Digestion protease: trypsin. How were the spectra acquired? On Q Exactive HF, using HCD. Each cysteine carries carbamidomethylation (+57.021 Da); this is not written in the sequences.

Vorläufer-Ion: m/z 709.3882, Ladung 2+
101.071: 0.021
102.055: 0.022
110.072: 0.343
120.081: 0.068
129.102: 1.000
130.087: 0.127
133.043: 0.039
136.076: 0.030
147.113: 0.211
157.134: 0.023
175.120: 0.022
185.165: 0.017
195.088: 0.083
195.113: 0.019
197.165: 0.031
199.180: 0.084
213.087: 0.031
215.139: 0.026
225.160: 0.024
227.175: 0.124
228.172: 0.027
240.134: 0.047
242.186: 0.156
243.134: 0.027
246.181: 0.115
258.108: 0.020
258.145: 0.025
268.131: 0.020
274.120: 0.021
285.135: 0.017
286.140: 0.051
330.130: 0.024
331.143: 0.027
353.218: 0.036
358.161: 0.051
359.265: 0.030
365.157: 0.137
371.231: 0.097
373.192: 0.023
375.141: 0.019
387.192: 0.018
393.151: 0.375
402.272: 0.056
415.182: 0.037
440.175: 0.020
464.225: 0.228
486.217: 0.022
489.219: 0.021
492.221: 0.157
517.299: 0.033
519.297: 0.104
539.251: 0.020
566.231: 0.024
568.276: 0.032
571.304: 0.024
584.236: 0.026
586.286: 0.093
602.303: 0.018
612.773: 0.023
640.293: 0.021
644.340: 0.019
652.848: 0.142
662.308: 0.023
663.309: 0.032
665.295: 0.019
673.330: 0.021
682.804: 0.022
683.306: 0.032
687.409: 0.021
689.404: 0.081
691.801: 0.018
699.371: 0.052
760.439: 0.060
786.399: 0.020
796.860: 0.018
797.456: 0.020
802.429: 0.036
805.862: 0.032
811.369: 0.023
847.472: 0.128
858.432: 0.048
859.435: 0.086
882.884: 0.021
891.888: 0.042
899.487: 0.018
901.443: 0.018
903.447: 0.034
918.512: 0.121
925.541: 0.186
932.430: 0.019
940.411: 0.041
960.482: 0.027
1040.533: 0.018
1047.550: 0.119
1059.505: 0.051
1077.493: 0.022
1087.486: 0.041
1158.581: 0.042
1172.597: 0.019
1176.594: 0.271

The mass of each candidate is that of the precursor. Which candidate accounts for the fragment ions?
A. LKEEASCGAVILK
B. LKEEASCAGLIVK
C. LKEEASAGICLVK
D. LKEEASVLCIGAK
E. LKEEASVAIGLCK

Answer: C, LKEEASAGICLVK. b and y ions that find a matching peak: 11 for A, 14 for B, 18 for C, 10 for D and 10 for E.

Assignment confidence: 99%
Peak identities: 102.055 -> E immonium, 129.102 -> y1-H2O+, 130.087 -> y1-NH3+, 133.043 -> C(cam) immonium, 147.113 -> y1+, 225.160 -> b2-NH3+, 228.172 -> y2-H2O+, 242.186 -> b2+, 246.181 -> y2+, 330.130 -> internal EEA, 331.143 -> internal GIC, 353.218 -> b3-H2O+, 359.265 -> y3+, 371.231 -> b3+, 373.192 -> internal CLV, 519.297 -> y4+, 571.304 -> b5+, 644.340 -> y12-NH3++, 652.848 -> y12++, 689.404 -> y6+, 760.439 -> y7+, 786.399 -> b8+, 847.472 -> y8+, 899.487 -> b9+, 918.512 -> y9+, 1047.550 -> y10+, 1059.505 -> b10+, 1158.581 -> y11-H2O+, 1172.597 -> b11+, 1176.594 -> y11+